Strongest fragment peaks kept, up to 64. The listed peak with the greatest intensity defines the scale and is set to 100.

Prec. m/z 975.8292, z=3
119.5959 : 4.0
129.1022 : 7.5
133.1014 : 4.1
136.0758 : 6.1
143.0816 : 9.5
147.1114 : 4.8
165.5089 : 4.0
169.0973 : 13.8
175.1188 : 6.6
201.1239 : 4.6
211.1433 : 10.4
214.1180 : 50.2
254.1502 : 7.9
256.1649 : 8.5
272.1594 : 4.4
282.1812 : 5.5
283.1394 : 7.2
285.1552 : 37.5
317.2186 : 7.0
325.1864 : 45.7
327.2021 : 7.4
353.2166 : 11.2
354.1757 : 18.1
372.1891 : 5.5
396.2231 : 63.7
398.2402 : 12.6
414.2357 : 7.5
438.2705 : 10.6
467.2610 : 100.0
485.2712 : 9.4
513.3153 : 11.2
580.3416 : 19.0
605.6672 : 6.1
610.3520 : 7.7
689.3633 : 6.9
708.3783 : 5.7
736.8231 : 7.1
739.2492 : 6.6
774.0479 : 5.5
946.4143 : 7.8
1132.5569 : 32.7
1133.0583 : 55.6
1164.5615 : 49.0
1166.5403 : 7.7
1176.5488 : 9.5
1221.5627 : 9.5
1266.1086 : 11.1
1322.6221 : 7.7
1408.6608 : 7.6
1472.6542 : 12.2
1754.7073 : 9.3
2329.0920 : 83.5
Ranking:
* AAAALSLPLNITAVM(+15.99)PLC(+57.02)EHM(+15.99)PSGMAVK (prob. 0.90)
Mods: oxidation on M15, carbamidomethylation on C18 and oxidation on M21
Chemical formula: C126H213N33O38S4
Explained intensity: 59%
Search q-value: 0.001
Source protein: Cytosol aminopeptidase (loopin-1, Q7K2S9)
Location: 323-350
Taxon: Drosophila melanogaster
Matched peaks: 147.1114 y(1); 317.2186 y(3); 689.3633 y(7); 1472.6542 y(13); 1164.5615 y(21)²⁺; 143.0816 b(2); 214.1180 b(3); 285.1552 b(4); 398.2402 b(5); 485.2712 b(6); 129.1022 y(1)-H2O; 1408.6608 y(13)-CH4SO; 1132.5569 y(21)-CH4SO²⁺; 467.2610 b(6)-H2O; 580.3416 b(7)-H2O; 254.1502 internal ALS-H2O; 256.1649 internal AAL; 272.1594 internal ALS; 325.1864 internal PLN; 327.2021 internal AAAL; 438.2705 internal LPLN; 610.3520 internal PLNITA; 1133.0583 y(21)-CH4SO²⁺ 13C

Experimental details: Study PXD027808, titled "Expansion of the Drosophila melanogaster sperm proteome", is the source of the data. Sample origin: Drosophila melanogaster. Experimental condition: strain: w1118; material: sperm from seminal vesicles; time: 7 days old; medium: cornmeal medium. For digestion, trypsin was used. Analysis was carried out on Q Exactive.